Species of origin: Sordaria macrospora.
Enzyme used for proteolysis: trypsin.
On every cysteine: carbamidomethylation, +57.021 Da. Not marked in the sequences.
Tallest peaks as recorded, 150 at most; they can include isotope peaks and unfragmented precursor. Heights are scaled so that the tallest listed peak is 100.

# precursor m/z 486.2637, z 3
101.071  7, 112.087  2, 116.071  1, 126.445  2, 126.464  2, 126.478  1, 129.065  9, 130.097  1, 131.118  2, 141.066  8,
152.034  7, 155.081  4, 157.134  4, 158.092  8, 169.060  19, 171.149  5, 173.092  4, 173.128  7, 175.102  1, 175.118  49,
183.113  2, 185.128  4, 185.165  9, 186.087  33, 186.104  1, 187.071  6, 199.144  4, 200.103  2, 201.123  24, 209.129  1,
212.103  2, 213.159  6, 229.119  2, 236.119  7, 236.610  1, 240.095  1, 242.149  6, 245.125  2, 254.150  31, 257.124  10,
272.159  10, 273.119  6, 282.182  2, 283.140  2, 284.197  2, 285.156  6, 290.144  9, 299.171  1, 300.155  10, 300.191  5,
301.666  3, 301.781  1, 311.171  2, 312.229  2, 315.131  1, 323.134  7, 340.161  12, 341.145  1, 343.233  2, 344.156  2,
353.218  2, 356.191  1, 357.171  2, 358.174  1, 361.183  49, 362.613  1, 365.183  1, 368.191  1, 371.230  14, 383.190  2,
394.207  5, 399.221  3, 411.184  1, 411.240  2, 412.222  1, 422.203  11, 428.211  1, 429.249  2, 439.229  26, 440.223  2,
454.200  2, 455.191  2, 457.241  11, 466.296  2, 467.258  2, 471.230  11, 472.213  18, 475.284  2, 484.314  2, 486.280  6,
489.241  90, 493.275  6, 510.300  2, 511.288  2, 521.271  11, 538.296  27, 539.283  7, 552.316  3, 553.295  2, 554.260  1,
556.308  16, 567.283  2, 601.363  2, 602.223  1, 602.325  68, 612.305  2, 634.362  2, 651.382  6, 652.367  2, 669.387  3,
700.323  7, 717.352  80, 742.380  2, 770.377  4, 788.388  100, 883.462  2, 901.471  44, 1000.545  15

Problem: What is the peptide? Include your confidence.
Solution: GQATVVIADIQADR
Reliability: very high, 99%

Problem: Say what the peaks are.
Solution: 101.071 -> imm. Q, 112.087 -> imm. R-17, 155.081 -> int. AT-18, 157.134 -> int. IA-28, 158.092 -> a2, 169.060 -> b2-17, 171.149 -> int. VV-28, 173.092 -> int. AT, 173.128 -> int. TV-28, 175.118 -> y1, 183.113 -> int. TV-18, 185.128 -> int. IA, 185.165 -> int. VI-28, 186.087 -> b2, 187.071 -> int. AD, 199.144 -> int. VV, 200.103 -> int. QA, 201.123 -> int. TV, 213.159 -> int. VI, 229.119 -> int. DI, 236.119 -> y4-18^2, 236.610 -> y4-17^2, 240.095 -> b3-17, 242.149 -> int. IQ, 245.125 -> y4^2, 254.150 -> int. ATV-18, 257.124 -> b3, 272.159 -> int. ATV, 273.119 -> y2-17, 282.182 -> int. TVV-18, 284.197 -> int. VIA, 290.144 -> y2, 300.155 -> int. IAD, 300.191 -> int. TVV, 301.666 -> y5^2, 312.229 -> int. VVI, 315.131 -> int. QAD, 340.161 -> b4-18, 341.145 -> b4-17, 344.156 -> y3-17, 361.183 -> y3, 371.230 -> int. ATVV, 399.221 -> int. VIAD, 428.211 -> int. ADIQ, 429.249 -> a5, 439.229 -> b5-18, 457.241 -> b5, 467.258 -> y13^3, 471.230 -> y4-18, 472.213 -> y4-17, 489.241 -> y4, 538.296 -> b6-18, 539.283 -> b6-17, 556.308 -> b6, 602.325 -> y5, 651.382 -> b7-18, 652.367 -> b7-17, 669.387 -> b7, 700.323 -> y6-17, 717.352 -> y6, 770.377 -> y7-18, 788.388 -> y7, 883.462 -> y8-18, 901.471 -> y8, 1000.545 -> y9